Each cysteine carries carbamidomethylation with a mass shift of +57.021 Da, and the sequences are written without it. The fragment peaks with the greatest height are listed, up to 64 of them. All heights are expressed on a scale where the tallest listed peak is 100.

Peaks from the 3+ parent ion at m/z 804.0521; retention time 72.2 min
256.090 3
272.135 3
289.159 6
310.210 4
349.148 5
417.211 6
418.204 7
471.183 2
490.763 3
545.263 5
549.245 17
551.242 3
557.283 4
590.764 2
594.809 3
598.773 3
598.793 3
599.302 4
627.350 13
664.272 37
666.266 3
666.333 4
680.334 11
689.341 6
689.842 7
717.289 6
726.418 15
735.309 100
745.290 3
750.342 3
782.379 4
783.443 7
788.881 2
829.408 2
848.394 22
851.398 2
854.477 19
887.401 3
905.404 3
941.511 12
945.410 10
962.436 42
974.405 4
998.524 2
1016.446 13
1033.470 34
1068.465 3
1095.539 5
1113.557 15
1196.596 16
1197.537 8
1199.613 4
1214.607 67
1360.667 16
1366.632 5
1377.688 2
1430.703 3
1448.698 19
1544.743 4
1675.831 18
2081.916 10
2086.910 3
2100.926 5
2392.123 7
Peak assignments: 289.159 [y2+ +NR] | 418.204 [y3+ +E] | 549.245 [y4+ +M] | 664.272 [y5+ +D] | 735.309 [y6+ +A] | 848.394 [y7+ +L] | 962.436 [y8+ +N] | 1033.470 [y9+ +A] | 598.773 [y10++ +Y] | 2100.926 [y20+] | 310.210 [b3+ +VPI] | 627.350 [b6+ +PGY] | 726.418 [b7+ +V] | 783.443 [b8+ +G] | 854.477 [b9+ +A] | 941.511 [b10+ +S] | 998.524 [b11+ +G] | 1113.557 [b12+ +D] | 1214.607 [b13+ +T] | 1448.698 [b15+ +YA] | 1675.831 [b17+ +NL] | 272.135 [y2-NH3+] | 945.410 [y8-NH3+] | 1016.446 [y9-NH3+] | 1095.539 [b12-H2O+] | 1196.596 [b13-H2O+] | 1430.703 [b15-H2O+] | 1544.743 [b16-H2O+] | 349.148 [int YAN] | 417.211 [int PGYV]
Best match: VPIPGYVGASGDTYANLADMENR
Confidence: 0.95
Modified residues: none
Chemical formula: C104H160N28O36S
Error: +3.1 ppm
Cleavages seen: 17 of 22
Source protein: TonB-linked outer membrane protein, SusC/RagA family (SAMN05444388_101374, A0A1M5GE35)
Position in protein: 738-760
Precursor neutral mass: 2409.134 Da
Order not shown by the fragments: V1-I3, P4-Y6, N22-R23

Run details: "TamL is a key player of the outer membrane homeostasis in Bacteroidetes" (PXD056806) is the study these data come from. In terms of species, the sample is from Flavobacterium johnsoniae. Experimental condition: medium: CYE medium. The enzyme used for digestion was trypsin. MS/MS acquired on timsTOF Pro.